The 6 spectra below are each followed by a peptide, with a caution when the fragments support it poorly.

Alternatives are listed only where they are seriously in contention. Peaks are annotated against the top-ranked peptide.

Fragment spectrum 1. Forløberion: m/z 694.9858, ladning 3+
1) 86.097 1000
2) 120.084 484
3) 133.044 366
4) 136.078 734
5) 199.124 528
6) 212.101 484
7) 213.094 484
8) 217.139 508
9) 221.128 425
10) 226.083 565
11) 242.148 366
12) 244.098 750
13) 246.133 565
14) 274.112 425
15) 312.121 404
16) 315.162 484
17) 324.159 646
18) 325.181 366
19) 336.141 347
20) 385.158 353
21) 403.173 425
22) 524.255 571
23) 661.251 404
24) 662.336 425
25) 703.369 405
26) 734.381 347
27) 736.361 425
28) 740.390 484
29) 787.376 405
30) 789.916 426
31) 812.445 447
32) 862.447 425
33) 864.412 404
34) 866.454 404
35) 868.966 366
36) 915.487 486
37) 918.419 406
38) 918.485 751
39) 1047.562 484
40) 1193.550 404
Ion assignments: no ion series assigned
Interpretation: unidentified

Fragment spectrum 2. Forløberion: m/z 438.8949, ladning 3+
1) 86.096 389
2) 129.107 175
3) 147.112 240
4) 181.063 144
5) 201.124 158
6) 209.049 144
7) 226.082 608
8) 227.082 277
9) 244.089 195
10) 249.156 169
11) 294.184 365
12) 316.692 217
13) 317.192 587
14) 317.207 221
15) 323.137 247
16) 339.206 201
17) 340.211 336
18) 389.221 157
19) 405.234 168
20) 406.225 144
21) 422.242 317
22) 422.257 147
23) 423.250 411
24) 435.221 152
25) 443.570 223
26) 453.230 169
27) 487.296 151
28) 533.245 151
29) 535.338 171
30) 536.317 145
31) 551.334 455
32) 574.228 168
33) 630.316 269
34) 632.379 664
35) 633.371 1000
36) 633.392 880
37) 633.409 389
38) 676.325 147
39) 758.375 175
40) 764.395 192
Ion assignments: no ion series assigned
Interpretation: none found

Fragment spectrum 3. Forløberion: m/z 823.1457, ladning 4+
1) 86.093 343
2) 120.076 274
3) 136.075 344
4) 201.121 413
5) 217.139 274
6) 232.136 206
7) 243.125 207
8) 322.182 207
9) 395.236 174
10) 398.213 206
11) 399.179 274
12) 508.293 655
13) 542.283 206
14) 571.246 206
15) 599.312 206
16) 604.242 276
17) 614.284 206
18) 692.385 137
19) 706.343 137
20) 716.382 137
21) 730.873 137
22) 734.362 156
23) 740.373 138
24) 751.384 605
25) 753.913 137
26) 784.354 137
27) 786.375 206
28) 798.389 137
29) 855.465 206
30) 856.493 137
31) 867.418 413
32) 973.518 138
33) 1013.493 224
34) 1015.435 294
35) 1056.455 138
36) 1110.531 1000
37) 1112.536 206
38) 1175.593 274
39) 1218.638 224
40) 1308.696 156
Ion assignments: no ion series assigned
Interpretation: no reliable match

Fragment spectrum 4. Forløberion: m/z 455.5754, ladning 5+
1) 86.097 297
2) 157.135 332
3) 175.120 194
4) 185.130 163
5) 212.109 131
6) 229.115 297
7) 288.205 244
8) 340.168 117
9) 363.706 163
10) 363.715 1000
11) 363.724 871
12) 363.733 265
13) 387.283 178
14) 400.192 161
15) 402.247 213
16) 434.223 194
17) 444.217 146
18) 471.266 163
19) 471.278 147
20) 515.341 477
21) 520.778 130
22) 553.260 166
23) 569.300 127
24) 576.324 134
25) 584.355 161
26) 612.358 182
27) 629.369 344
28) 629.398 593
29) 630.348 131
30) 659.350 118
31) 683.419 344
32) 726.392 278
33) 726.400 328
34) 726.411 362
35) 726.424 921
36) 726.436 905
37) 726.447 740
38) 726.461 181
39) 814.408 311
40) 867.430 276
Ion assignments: no ion series assigned
Interpretation: no peptide assigned

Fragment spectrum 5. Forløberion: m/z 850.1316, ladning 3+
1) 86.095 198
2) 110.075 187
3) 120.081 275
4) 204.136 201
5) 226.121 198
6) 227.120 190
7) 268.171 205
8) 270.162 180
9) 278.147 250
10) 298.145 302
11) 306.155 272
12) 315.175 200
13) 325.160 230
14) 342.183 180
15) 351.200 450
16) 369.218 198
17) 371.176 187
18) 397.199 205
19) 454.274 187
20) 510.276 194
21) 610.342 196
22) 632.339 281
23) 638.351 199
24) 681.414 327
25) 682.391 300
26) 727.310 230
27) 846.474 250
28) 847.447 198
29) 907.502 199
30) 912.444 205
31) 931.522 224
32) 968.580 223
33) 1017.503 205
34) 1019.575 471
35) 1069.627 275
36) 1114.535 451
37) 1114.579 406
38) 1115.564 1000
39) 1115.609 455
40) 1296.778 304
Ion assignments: no ion series assigned
Interpretation: no confident match

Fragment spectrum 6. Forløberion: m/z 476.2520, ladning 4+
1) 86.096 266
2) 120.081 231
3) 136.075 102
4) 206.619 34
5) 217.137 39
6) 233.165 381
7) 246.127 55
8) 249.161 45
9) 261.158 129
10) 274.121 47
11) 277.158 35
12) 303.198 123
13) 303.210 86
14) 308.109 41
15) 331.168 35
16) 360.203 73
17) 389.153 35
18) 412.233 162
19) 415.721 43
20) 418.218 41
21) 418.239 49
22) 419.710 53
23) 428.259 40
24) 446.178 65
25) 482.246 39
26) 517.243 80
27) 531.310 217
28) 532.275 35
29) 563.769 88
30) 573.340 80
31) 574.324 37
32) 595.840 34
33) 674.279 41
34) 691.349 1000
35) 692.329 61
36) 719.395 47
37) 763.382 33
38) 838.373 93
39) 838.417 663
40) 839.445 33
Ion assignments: no ion series assigned
Interpretation: no peptide assigned

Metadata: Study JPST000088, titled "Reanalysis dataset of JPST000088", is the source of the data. Sampled organism(s): Homo sapiens. Raw data were re-searched with three search engines and a combined score under target-decoy FDR control. Runs are repeated analyses of the same fibroblast line, with no experimental groups. Proteolysis: trypsin. The instrument was TripleTOF 5600.